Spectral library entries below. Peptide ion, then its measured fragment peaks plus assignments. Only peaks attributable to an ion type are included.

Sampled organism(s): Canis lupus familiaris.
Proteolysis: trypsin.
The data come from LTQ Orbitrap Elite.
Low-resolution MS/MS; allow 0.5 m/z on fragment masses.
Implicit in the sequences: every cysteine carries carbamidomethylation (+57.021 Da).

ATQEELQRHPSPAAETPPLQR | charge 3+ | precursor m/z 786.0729
540.33 303 y10(2+)
610.39 829 y5
611.32 270 y5 13C
630.49 373 b11-H2O(2+)
632.52 329 y12(2+)
639.38 919 b11(2+)
654.25 200 b6-H2O
711.44 459 y6
729.05 300 y19(3+)
759.17 539 b14(2+)
823.66 212 b15(2+)
874.19 226 b16(2+)
899.74 591 y16(2+)
911.41 201 y8
956.61 267 b8
964.43 208 y17(2+) or y9-H2O
1028.92 281 y18(2+)
1079.55 999 y10
1080.61 537 y10 13C
1093.48 846 b9
1094.52 381 b9 13C
1263.79 266 y12
Match confidence: 99%